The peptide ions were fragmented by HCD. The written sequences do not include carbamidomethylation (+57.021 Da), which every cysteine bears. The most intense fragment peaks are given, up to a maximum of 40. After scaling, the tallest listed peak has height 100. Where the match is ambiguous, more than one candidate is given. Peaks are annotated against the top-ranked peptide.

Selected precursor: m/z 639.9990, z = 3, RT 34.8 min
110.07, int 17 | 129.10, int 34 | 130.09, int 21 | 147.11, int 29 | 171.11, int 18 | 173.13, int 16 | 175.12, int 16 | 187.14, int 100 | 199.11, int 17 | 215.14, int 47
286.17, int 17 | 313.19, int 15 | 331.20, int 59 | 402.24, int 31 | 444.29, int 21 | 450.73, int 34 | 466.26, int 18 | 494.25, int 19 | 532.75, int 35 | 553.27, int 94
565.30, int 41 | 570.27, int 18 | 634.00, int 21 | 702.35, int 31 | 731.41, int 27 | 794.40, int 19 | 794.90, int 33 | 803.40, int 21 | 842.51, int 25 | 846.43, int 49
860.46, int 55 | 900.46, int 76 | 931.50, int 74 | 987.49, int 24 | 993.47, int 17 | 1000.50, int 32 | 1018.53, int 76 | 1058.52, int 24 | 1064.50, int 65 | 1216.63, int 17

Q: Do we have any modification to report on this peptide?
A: Yes, it has cyclisation to pyroglutamate on the N-terminus.

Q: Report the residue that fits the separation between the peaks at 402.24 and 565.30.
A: They sit 163.06 apart, and that matches tyrosine (Y) (residue mass 163.06).

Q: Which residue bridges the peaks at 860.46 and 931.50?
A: A difference of 71.04 is observed; it matches alanine (A), residue mass 71.04.

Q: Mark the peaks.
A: 147.11 y1+ +K, 331.20 y3+ +PS, 402.24 y4+ +A, 565.30 y5+ +Y, 702.35 y6+ +H, 803.40 y7+ +T, 900.46 y8+ +P, 450.73 y8++, 987.49 y9+ +S, 494.25 y9++, 1058.52 y10+ +A, 553.27 b5+, 860.46 b8+ +PPL, 931.50 b9+ +A, 466.26 b9++, 1018.53 b10+ +S, 1216.63 b12+ +PT, 794.40 b15++ +HYA, 129.10 y1-H2O+, 130.09 y1-NH3+, 313.19 y3-H2O+, 634.00 prec-H2O+++, 171.11 int PT-CO, 199.11 int PT, 570.27 int PTHYA, 110.07 immonium H, 794.90 b15++ M+1

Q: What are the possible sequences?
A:
  [Gln->pyro-Glu]-QSPTRPPLASPTHYAPSK	almost certain, 99%

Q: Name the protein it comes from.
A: 5'-AMP-activated protein kinase subunit gamma-2 (PRKAG2, Q9UGJ0), residues 210 to 227.

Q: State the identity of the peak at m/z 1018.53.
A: m/z 1018.53 is identified as b10+, representing the first 10 residues (QSPTRPPLAS), charge 1+.

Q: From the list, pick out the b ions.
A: b5, b8, b9, b10, b12 and b15.